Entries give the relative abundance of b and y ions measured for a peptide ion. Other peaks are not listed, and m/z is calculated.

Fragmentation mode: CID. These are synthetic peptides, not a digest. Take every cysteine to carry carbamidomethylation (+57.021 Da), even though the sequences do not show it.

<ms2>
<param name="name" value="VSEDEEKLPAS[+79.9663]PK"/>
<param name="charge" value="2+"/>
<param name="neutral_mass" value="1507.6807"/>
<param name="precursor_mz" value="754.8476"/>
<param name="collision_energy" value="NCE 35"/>
<mzs>244.166 409.182 411.164 431.177 475.241 482.201 539.763 560.220 579.254 597.276 633.268 661.797 681.795 689.262 692.338 817.357 820.433 930.441 949.475 1027.494 1078.518 1098.531 1193.545 1265.530</mzs>
<intensities>12 1 5 5 1 8 3 4 100 13 2 10 10 12 32 19 18 72 8 1 7 6 3 1</intensities>
<ion>"y2" "b7 2+" "y3" "b4" "y8 2+" "y4" "y9 2+" "b5" "y5" "y10 2+" "b11 2+" "y11 2+" "b12 2+" "b6" "y6" "b7" "y7" "b8" "y8" "b9" "y9" "b10" "y10" "b11"</ion>
</ms2>

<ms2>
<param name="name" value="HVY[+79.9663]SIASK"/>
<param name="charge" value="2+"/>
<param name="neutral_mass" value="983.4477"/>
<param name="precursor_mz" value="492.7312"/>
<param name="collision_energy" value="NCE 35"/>
<mzs>147.113 209.637 234.145 237.135 305.182 374.667 376.162 418.266 419.678 424.202 480.164 505.298 567.196 680.280 748.328 751.317 838.349 847.396</mzs>
<intensities>13 1 40 26 19 2 7 5 10 11 15 7 7 34 78 100 28 80</intensities>
<ion>"y1" "y4 2+" "y2" "b2" "y3" "y6 2+" "b6 2+" "y4" "b7 2+" "y7 2+" "b3" "y5" "b4" "b5" "y6" "b6" "b7" "y7"</ion>
</ms2>

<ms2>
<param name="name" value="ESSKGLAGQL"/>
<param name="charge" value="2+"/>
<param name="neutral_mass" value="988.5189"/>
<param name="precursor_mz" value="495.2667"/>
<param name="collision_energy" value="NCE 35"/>
<mzs>217.082 260.160 317.182 365.690 387.229 388.219 429.719 432.209 501.303 558.325 602.314 673.352 686.420 730.373 773.452 858.432</mzs>
<intensities>5 18 95 15 5 100 79 5 5 36 33 36 8 15 21 36</intensities>
<ion>"b2" "y2" "y3" "b8 2+" "y8 2+" "y4" "b9 2+" "b4" "y5" "y6" "b6" "b7" "y7" "b8" "y8" "b9"</ion>
</ms2>

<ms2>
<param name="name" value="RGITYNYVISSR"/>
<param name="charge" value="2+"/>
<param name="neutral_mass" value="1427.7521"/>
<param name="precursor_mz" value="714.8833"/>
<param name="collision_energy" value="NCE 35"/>
<mzs>349.183 428.262 434.719 462.267 561.336 591.325 608.322 705.368 724.399 838.442 868.431 967.500 1001.505 1080.584 1102.553 1167.616 1215.637 1254.648 1272.658</mzs>
<intensities>6 6 12 12 12 12 12 100 12 18 47 76 24 82 29 29 18 41 65</intensities>
<ion>"y3" "b4" "b7 2+" "y4" "y5" "b5" "y10 2+" "b6" "y6" "y7" "b7" "b8" "y8" "b9" "y9" "b10" "y10" "b11" "y11"</ion>
</ms2>